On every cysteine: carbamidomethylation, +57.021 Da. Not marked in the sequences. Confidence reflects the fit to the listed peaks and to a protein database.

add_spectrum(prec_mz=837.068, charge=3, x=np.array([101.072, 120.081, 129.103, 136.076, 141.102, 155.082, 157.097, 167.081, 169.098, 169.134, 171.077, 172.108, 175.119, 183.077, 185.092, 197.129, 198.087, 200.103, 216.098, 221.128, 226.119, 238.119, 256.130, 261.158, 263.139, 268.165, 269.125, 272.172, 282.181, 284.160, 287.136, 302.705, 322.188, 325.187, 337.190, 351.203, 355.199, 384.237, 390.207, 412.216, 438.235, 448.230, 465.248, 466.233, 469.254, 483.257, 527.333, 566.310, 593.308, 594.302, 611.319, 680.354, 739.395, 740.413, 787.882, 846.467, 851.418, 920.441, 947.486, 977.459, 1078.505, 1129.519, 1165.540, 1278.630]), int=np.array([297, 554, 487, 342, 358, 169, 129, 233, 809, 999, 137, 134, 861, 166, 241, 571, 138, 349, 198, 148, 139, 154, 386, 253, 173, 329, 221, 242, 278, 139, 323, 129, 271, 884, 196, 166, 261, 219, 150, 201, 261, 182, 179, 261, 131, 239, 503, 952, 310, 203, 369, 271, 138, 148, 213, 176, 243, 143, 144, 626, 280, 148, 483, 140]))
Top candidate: QASPVQPVASPALSTGS(+79.97)GNNPFFR
Confidence: confident
Modified residues: phosphorylation on S17; Molecular formula: C107H166N31O37P; Calculated mass: 2508.1799 Da; Backbone bonds with an ion: 10 of 23; Neutral mass: 2508.182 Da; Stretches of unproven order: Q1-A2, P4-V5, P7-S17, G18-N19
Assignments:
- y1, 175.12
- y2, 322.19
- y3, 469.25
- y4, 566.31
- y5, 680.35
- y7, 851.42
- b2, 200.10
- b3, 287.14
- b5, 483.26
- b6, 611.32
- y8-H3PO4, 920.44
- y9-H3PO4, 977.46
- y10-H3PO4, 1078.51
- y11-H3PO4, 1165.54
- y12-H3PO4, 1278.63
- b2-NH3, 183.08
- b3-H2O, 269.13
- b5-H2O, 465.25
- b5-NH3, 466.23
- b6-H2O, 593.31
- a1, 101.07
- a2, 172.11
- int(PA-CO), 141.10
- int(SP-CO), 157.10
- int(SP-H2O), 167.08
- int(PA), 169.10
- int(PV-CO), 169.13
- int(SP), 185.09
- int(PV), 197.13
- int(QP), 226.12
- int(ASP-H2O), 238.12
- int(ASP), 256.13
- int(PVA), 268.17
- int(PAL), 282.18
- int(SPV), 284.16
- int(PVQ), 325.19
- int(ASPV), 355.20
- int(SPVQ), 412.22
- F immonium, 120.08
- b6-H2O isotope, 594.30

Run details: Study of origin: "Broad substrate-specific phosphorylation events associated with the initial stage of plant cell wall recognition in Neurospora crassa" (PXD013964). Sampled organism(s): Neurospora crassa. Recorded for this sample: strain: FGSC 2489; genotype: wild type; medium: Vogel's salts, pre-grown on 2% sucrose; treatment: glucomannodextrins; dose: 2 mM; time: 2 minute; extract: IMAC phosphopeptide enrichment. Recorded on Q Exactive.